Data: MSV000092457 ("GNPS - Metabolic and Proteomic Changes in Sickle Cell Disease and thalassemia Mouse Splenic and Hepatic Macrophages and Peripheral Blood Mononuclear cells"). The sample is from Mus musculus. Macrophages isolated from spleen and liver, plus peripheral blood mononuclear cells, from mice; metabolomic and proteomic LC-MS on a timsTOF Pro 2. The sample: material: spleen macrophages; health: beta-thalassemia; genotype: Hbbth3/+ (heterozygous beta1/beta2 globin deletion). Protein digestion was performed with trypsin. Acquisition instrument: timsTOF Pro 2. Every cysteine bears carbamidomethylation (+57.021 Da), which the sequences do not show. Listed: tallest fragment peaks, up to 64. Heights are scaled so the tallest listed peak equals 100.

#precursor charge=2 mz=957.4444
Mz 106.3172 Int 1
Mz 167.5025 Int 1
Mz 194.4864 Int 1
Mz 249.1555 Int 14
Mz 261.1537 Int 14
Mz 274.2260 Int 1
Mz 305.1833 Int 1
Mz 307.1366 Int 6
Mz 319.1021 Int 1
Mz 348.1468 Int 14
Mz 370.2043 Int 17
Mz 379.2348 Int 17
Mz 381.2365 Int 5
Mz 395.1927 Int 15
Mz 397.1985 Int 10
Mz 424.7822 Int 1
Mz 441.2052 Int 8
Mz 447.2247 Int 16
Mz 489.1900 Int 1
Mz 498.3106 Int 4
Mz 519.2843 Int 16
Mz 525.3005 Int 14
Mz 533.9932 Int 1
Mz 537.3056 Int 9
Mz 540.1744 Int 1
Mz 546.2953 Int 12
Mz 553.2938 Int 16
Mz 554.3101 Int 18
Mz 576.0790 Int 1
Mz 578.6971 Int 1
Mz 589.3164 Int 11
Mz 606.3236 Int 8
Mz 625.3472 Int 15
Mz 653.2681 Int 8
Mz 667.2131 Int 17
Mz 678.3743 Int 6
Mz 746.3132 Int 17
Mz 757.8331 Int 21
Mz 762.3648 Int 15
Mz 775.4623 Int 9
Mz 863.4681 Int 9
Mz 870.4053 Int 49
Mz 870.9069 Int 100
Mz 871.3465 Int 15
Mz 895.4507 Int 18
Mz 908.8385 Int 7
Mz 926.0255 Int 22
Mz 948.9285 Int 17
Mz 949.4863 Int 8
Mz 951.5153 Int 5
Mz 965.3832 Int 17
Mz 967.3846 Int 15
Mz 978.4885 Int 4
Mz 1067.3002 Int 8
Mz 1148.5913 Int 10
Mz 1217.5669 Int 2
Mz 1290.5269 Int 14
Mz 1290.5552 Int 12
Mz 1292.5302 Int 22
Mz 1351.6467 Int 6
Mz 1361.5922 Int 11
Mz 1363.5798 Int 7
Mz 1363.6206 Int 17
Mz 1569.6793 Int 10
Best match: SSPPAIAPLDPTDSCEEK [60%]
Neutral mass: 1912.874 Da
Fragment matches: 870.9069 (y16 2+ iso1) | 870.4053 (y16 2+) | 965.3832 (y8) | 948.9285 (prec-NH3 2+) | 553.2938 (b6) | 525.3005 (a6) | 1290.5552 (y11) | 1361.5922 (y12) | 949.4863 (b10) | 606.3236 (b7-H2O)